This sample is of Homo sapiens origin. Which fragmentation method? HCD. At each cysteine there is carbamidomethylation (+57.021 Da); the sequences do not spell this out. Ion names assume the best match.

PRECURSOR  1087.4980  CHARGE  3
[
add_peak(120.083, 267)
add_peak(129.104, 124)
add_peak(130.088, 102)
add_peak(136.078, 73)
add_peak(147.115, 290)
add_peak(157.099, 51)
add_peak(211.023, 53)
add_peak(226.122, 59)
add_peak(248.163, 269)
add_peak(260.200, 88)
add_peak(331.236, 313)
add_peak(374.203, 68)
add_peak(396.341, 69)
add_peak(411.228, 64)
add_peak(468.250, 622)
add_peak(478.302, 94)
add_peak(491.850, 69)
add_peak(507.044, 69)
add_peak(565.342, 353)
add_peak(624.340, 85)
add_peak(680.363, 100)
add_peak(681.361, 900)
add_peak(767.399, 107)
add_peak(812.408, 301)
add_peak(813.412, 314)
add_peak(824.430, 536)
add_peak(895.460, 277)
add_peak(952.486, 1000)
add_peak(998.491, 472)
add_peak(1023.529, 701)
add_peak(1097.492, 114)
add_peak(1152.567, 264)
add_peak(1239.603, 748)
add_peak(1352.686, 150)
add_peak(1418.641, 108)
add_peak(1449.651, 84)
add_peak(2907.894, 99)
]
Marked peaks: 147.115 y1 +K, 248.163 y2 +T, 411.228 y3 +Y, 468.250 y4 +G, 624.340 y6 +GV, 681.361 y7 +G, 812.408 y8 +M, 998.491 y9 +W, 129.104 y1-H2O, 130.088 y1-NH3, 136.078 immonium Y, 813.412 y8 iso1
Match: (+43.01)-SMAKYYASEIAGQTTSKCIEWMGGVGYTK
Conf.: 0.90
Formula: C142H218N36O46S3
Error: -8.2 ppm
Explained intensity: 38%
Backbone bonds with an ion: 8 of 28
Species: Homo sapiens
Observed mass: 3259.472 Da
Order not shown by the fragments: S1-E20, G24-V25